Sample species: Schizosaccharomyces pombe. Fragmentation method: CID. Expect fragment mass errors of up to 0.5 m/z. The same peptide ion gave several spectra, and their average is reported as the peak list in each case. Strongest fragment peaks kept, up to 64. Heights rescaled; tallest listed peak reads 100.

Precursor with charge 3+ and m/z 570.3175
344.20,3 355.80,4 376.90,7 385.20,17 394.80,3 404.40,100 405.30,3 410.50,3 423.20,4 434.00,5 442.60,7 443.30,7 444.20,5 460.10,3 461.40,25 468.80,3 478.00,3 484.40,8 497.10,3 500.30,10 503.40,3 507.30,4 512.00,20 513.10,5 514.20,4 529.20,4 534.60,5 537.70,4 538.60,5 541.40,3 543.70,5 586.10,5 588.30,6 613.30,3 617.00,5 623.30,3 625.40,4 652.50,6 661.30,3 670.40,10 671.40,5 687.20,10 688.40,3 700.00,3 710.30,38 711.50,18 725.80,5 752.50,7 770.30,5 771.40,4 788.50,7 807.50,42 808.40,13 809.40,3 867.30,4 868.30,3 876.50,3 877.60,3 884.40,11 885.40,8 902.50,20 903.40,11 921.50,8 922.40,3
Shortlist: {"QLFAQVTNPPIDPIR": 0.99}
Elemental formula: C78H125N21O22 | Calculated mass: 1707.9308 Da | Share of listed intensity explained: 61% | Protein: Glutamate synthase [NADH] (glt1, Q9C102) | Location: 580-594 | Species: Schizosaccharomyces pombe
Fragment ions: {"y7++": 404.40, "y7+": 807.50, "y6+": 710.30, "y8++": 461.40, "b8+": 902.50, "y9++": 512.00, "y3+": 385.20, "y7+ isotope": 808.40, "b8-H2O+": 884.40, "b8+ isotope": 903.40, "b6-NH3+": 670.40, "y4+": 500.30, "y8+": 921.50, "b7+": 788.50, "b5+": 588.30, "b6-NH3+ isotope": 671.40, "y5+": 613.30, "y8+ isotope": 922.40}